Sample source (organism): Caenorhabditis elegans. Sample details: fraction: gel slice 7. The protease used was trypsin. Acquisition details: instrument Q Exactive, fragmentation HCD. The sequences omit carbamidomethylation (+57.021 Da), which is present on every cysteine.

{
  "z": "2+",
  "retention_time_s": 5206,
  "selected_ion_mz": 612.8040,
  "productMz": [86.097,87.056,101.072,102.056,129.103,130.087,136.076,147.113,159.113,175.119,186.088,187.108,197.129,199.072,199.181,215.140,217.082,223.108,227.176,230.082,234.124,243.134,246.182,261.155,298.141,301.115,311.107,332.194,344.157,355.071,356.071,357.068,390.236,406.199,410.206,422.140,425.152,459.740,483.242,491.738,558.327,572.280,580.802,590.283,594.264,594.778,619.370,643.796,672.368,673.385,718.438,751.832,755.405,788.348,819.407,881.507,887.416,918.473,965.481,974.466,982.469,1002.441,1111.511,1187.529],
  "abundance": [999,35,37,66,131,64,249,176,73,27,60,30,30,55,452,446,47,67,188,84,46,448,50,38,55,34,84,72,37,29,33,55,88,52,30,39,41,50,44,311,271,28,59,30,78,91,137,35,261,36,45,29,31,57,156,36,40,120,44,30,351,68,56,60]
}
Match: IEYM[Oxidation]NPAGSVK, 0.99
Modified residues: oxidation on M4
Elemental formula: C53H85N13O18S
Theoretical neutral mass: 1223.5856 Da
Error: +6.4 ppm
Matched intensity: 67%
Cleavages seen: 8 of 10
Observed mass: 1223.593 Da
Identified fragments: 86.097 = Imm-L/I | 87.056 = Imm-N | 102.056 = Imm-E | 129.103 = y1-H2O | 130.087 = y1-NH3 | 136.076 = Imm-Y | 147.113 = y1 | 159.113 = int. SV-CO | 187.108 = int. SV | 215.140 = a2 | 243.134 = b2 | 246.182 = y2 | 311.107 = int. YM[Oxidation] | 390.236 = y4 | 406.199 = b3 | 410.206 = y8^2 | 425.152 = int. YM[Oxidation]N | 459.740 = y9-CH4SO^2 | 491.738 = y9^2 | 558.327 = y6 | 580.802 = prec-CH4SO^2 | 672.368 = y7 | 755.405 = y8-CH4SO | 819.407 = y8 | 918.473 = y9-CH4SO | 982.469 = y9 | 1111.511 = y10